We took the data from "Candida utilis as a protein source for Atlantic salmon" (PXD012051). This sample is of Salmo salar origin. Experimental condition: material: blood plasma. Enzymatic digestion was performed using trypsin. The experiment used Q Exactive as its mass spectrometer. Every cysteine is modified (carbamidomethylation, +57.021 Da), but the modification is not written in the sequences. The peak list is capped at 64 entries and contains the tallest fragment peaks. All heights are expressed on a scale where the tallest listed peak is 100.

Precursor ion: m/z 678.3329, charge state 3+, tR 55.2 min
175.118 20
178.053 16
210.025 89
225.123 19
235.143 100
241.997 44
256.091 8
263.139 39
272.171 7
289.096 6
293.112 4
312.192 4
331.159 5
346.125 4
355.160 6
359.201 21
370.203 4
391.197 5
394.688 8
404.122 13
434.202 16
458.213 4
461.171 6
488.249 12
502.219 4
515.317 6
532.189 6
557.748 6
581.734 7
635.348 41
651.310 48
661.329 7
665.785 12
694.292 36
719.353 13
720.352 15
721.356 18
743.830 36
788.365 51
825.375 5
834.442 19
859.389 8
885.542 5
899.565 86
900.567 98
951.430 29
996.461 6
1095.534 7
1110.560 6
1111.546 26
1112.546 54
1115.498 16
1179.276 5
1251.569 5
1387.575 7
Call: GVKVYVGSEYYHYESPR
P(correct): 99%
Modifications: none; Molecular formula: C94H133N23O28; Calculated mass: 2031.9690 Da; Mass error: +3.8 ppm; Explained intensity: 26%; From protein: Hemopexin (hpxb, A0A1S3MVQ2); Location: 401-417; Protein's organism: Salmo salar; Cleavage: one end was not made by the enzyme
Ions assigned: 175.118 -> y1, 272.171 -> y2, 359.201 -> y3, 488.249 -> y4, 651.310 -> y5, 788.365 -> y6, 394.688 -> y6 2+, 951.430 -> y7, 557.748 -> y8 2+, 665.785 -> y10 2+, 1387.575 -> y11, 694.292 -> y11 2+, 743.830 -> y12 2+, 825.375 -> y13 2+